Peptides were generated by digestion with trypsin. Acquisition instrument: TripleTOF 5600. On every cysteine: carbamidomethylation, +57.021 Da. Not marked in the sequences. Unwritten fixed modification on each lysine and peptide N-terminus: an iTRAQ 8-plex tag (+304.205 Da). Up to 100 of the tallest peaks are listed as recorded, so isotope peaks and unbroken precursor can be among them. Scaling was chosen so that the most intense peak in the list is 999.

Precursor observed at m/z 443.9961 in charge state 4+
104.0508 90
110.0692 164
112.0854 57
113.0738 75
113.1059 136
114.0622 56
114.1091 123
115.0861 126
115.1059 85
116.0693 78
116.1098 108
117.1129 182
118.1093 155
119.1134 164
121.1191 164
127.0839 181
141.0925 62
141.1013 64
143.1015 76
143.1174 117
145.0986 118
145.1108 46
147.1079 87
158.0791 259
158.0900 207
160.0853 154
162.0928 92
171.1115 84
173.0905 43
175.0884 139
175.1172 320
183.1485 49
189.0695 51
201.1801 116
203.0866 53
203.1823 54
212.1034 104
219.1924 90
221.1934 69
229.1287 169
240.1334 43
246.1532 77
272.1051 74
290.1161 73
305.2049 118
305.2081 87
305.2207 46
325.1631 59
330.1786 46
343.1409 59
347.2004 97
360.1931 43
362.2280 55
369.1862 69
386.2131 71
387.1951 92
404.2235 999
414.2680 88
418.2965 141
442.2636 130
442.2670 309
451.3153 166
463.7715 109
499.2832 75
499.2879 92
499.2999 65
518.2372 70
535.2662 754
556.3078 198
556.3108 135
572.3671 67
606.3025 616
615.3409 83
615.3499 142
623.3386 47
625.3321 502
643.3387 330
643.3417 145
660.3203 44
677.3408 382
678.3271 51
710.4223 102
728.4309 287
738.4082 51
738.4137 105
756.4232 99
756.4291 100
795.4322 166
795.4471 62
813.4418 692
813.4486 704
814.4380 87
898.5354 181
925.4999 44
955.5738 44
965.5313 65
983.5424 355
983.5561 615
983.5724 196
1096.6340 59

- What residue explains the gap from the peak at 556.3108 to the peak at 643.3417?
  Measured gap 87.0309 versus residue mass 87.0320: a match to serine (S).

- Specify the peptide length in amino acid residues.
  It has 16 residues.

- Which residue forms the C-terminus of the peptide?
  Arginine, symbol R.

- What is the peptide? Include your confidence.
  HGGSLGLGLAAMGTAR, 99%

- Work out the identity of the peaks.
  175.1172: y1; 246.1532: y2; 347.2004: y3; 404.2235: y4; 535.2662: y5; 606.3025: y6; 677.3408: y7; 442.2670: b1; 499.2879: b2; 556.3108: b3; 643.3417: b4; 756.4291: b5; 813.4486: b6; 463.7715: b7 2+; 983.5561: b8; 1096.6340: b9; 158.0900: y1-NH3; 229.1287: y2-NH3; 330.1786: y3-NH3; 386.2131: y4-H2O; 387.1951: y4-NH3; 518.2372: y5-NH3; 660.3203: y7-NH3; 625.3321: b4-H2O; 738.4137: b5-H2O; 795.4471: b6-H2O; 965.5313: b8-H2O; 414.2680: a1; 615.3499: a4; 728.4309: a5; 143.1174: int LG-CO; 171.1115: int LG; 173.0905: int TA; 189.0695: int MG; 272.1051: int MGT-H2O; 290.1161: int MGT; 104.0508: immonium M; 110.0692: immonium H; 112.0854: immonium R-NH3; 113.1059: reporter ion; 114.1091: reporter ion; 115.1059: reporter ion; 116.1098: reporter ion; 117.1129: reporter ion; 118.1093: reporter ion; 119.1134: reporter ion; 121.1191: reporter ion